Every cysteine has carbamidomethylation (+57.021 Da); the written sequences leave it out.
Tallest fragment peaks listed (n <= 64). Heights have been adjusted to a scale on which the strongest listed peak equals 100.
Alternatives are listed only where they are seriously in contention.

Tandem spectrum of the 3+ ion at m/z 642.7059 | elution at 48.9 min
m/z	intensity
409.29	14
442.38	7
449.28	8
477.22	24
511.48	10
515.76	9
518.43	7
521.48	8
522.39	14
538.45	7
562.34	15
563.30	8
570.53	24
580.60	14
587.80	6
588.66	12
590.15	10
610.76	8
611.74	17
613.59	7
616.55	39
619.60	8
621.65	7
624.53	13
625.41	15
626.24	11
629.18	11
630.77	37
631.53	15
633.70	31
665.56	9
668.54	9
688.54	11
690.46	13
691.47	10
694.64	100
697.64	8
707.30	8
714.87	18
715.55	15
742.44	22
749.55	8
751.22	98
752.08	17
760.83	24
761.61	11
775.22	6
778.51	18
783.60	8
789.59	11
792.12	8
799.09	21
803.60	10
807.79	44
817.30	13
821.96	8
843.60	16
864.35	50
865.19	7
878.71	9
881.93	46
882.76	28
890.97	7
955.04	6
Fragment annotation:
- y5, 518.43
- y7, 688.54
- y8, 789.59
- y10(2+), 515.76
- y11(2+), 580.60
- y13(2+), 694.64
- y14(2+), 751.22
- y15(2+), 807.79
- y16(2+), 864.35
- b4-17, 409.29
- b5-18, 521.48
- b7-18, 749.55
Proposed peptide: QALLIIDEIQTGIGRTGK (high)
PTMs: none | Elemental formula: C84H148N24O27 | Explained intensity: 34% | Backbone bonds with an ion: 9 of 17 | From protein: Acetylornithine aminotransferase (argD, P36839) | Order taken from the database: Q1-A2, I6-D7, I9-Q10, G12-I13, G14-K18

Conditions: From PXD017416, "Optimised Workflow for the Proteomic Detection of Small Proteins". Taxonomy: Bacillus subtilis subsp. subtilis str. 168. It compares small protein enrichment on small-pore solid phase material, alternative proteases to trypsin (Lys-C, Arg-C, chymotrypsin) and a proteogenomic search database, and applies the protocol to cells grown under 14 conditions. Conditions of this sample: strain: 168 trp+; material: cells (intracellular proteins); extract: Lys-C digest; method: LTQ Orbitrap Elite, CID. The proteins had been digested by trypsin. The peptide ions were fragmented by CID. Low-resolution MS/MS; allow 0.5 m/z on fragment masses.